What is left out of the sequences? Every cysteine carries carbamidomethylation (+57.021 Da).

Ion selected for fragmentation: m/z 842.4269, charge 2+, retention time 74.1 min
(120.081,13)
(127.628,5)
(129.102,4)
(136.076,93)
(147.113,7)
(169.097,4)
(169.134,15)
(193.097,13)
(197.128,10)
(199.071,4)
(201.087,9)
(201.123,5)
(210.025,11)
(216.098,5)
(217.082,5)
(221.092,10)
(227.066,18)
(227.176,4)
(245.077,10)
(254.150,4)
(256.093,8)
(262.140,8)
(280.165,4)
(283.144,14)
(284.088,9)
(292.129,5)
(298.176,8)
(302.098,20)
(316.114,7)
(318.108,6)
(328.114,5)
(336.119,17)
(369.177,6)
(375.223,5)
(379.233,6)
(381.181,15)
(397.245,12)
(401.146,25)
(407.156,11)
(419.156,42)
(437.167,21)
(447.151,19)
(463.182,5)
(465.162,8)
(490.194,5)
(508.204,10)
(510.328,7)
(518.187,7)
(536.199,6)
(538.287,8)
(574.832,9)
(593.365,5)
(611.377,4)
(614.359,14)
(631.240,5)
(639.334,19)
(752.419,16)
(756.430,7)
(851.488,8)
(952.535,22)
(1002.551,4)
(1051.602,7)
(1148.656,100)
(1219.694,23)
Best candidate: EDGYAPVTVITYLDK
Assignment confidence: high
Alternatives: none found
PTMs: none
Elemental formula: C77H118N16O26
Share of listed intensity explained: 71%
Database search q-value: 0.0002
Observed mass: 1682.839 Da
Stretches of unproven order: E1-D2
Fragment matches: 147.113 = y(1) | 262.140 = y(2) | 375.223 = y(3) | 538.287 = y(4) | 639.334 = y(5) | 752.419 = y(6) | 851.488 = y(7) | 952.535 = y(8) | 1051.602 = y(9) | 1148.656 = y(10) | 574.832 = y(10)(2+) | 1219.694 = y(11) | 245.077 = b(2) | 302.098 = b(3) | 465.162 = b(4) | 536.199 = b(5) | 129.102 = y(1)-18 | 227.066 = b(2)-18 | 284.088 = b(3)-18 | 447.151 = b(4)-18 | 518.187 = b(5)-18 | 217.082 = a(2) | 437.167 = a(4) | 508.204 = a(5) | 169.097 = internal AP | 169.134 = internal PV-28 | 193.097 = internal GY-28 | 197.128 = internal PV | 201.123 = internal VT | 221.092 = internal GY | 280.165 = internal PVT-18 | 292.129 = internal GYA | 298.176 = internal PVT | 336.119 = internal DGY | 397.245 = internal PVTV | 407.156 = internal DGYA | 510.328 = internal PVTVI | 611.377 = internal PVTVIT | 136.076 = immonium Y

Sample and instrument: The sample originates from Porites lobata. Recorded for this sample: material: coral fragment; extract: host S9 post-mitochondrial protein fraction, tryptic digest. The digesting enzyme was trypsin. For these measurements the instrument was Q Exactive and fragmentation was done by HCD.